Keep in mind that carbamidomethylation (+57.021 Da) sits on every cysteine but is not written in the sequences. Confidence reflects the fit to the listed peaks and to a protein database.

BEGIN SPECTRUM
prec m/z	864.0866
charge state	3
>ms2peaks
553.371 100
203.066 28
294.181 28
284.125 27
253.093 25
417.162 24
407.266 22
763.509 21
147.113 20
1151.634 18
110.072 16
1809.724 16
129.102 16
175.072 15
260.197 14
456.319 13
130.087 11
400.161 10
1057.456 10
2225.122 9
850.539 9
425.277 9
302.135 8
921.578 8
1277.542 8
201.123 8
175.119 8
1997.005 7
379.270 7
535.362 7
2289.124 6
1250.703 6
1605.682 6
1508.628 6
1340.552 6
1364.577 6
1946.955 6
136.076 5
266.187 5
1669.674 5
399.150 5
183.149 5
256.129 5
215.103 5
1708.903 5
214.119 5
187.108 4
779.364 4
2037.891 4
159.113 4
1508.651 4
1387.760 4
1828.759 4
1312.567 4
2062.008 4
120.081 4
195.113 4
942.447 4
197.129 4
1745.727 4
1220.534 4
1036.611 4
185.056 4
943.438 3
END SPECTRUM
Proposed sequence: DSVDLNSSHTM[+15.9949]HVDDASPLPPVIK
ID confidence: firm, 99%
Precursor error: -0.0 ppm; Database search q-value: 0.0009; Precursor neutral mass: 2589.238 Da
Peak annotations: 110.072 = H immonium; 129.102 = y1-18; 130.087 = y1-17; 147.113 = y1; 159.113 = int SV-28; 175.072 = a2; 185.056 = b2-18; 187.108 = int SV; 195.113 = int PP; 197.129 = int PV; 203.066 = b2; 215.103 = int VD; 256.129 = int ASP; 260.197 = y2; 284.125 = b3-18; 294.181 = int PPV; 302.135 = b3; 399.150 = b4-18; 407.266 = int LPPV; 417.162 = b4; 456.319 = y4; 553.371 = y5; 763.509 = y7; 850.539 = y8; 921.578 = y9; 1036.611 = y10; 1151.634 = y11; 1250.703 = y12; 1312.567 = a12; 1340.552 = b12; 1387.760 = y13; 1605.682 = b15-64; 1669.674 = b15; 1708.903 = y16-64; 1809.724 = b17-18; 1946.955 = y18; 1997.005 = y19-64; 2037.891 = b19; 2225.122 = y21-64; 2289.124 = y21

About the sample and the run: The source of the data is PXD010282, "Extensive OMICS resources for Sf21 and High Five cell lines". Species in the dataset: Spodoptera frugiperda and Trichoplusia ni. Sample details: strain: Sf21; material: cells; extract: tryptic peptides, high pH reversed-phase prefractionated; method: MaxQuant Andromeda peak list, HCD FTMS. Digested with trypsin. Fragment peaks have been charge-reduced to 1+ wherever their charge could be determined.